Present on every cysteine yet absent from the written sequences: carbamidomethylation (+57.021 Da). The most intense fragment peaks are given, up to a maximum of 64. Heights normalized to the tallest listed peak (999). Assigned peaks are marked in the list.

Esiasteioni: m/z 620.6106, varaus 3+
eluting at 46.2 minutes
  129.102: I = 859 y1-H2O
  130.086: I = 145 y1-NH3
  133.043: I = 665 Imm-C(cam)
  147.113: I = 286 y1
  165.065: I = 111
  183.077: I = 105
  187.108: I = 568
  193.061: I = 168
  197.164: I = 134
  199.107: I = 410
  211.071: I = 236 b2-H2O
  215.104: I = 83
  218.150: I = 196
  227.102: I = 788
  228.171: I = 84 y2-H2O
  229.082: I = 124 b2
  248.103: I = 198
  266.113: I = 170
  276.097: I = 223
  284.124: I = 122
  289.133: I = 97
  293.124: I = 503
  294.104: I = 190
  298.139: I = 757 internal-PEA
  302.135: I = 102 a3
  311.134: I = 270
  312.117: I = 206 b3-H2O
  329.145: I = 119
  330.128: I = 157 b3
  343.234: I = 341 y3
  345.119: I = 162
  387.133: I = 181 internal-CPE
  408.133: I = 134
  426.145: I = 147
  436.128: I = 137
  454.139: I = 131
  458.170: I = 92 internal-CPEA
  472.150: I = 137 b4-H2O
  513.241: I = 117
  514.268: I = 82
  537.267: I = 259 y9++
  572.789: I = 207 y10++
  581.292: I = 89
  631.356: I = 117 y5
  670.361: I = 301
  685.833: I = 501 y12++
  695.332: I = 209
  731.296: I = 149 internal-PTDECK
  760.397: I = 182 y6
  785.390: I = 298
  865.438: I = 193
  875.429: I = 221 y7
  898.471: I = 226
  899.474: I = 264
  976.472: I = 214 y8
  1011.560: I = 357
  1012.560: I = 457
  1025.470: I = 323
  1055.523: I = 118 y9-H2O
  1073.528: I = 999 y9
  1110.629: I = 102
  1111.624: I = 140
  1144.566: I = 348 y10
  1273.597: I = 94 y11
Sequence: (+42.01)-EGTCPEAPTDECKPVK (85%)
Formula: C76H122N20O30S2 | Mass error: +1.2 ppm | Organism: Homo sapiens

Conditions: The sample was obtained from Homo sapiens. Human fingertip amputations were treated with a silicone finger cap with a reservoir from which wound fluid was collected at regular intervals during regeneration. Wound fluid proteomes were profiled by gel-based LC-MS/MS to characterize four clinically defined regeneration phases (coagulation, hypergranulation, proliferation, epithelialization). Each wound fluid sample was separated on a gel and cut into several regions that were measured separately. Wound fluid proteins separated by gel; gel regions excised, reduced, alkylated, in-gel trypsin digested; retention time peptide standards spiked; nano-LC with trap column, 90 min gradient; Q Exactive HF data-dependent acquisition, label-free. The sample: material: wound fluid; clinical group: fingertip amputation wound; treatment: silicone finger cap. Enzyme used for proteolysis: trypsin. The instrument used was Q Exactive HF.